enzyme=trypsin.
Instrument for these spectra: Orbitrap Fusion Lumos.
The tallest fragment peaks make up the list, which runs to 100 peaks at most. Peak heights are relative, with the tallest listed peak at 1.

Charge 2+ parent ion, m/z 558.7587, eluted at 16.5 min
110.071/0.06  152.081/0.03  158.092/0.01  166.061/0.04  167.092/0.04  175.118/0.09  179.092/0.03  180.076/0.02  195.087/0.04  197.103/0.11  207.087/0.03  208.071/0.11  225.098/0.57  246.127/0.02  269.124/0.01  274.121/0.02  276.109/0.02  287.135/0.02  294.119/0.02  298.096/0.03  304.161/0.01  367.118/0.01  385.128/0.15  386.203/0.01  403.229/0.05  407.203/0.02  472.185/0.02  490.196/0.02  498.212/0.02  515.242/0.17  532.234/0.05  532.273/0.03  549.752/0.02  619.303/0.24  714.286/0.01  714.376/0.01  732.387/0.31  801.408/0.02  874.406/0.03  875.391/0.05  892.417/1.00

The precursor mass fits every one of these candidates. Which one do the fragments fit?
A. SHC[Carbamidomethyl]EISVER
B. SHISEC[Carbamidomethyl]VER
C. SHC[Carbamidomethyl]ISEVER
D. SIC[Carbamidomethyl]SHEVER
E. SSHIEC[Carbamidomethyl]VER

Best fit: C

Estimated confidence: 99%
Assigned peaks: 175.118 (y1+ +R), 304.161 (y2+ +E), 403.229 (y3+ +V), 532.273 (y4+ +E), 619.303 (y5+ +S), 732.387 (y6+ +I), 892.417 (y7+ +C[Carbamidomethyl]), 515.242 (y8++ +H), 225.098 (b2+ +SH), 385.128 (b3+ +C[Carbamidomethyl]), 498.212 (b4+ +I), 714.286 (b6+ +SE), 158.092 (y1-NH3+), 287.135 (y2-NH3+), 386.203 (y3-NH3+), 714.376 (y6-H2O+), 874.406 (y7-H2O+), 875.391 (y7-NH3+), 207.087 (b2-H2O+), 367.118 (b3-H2O+), 197.103 (a2+), 549.752 (precursor-H2O++), 246.127 (int C[Carbamidomethyl]I-CO), 274.121 (int C[Carbamidomethyl]I), 298.096 (int HC[Carbamidomethyl]), 490.196 (int C[Carbamidomethyl]ISE), 110.071 (immonium H)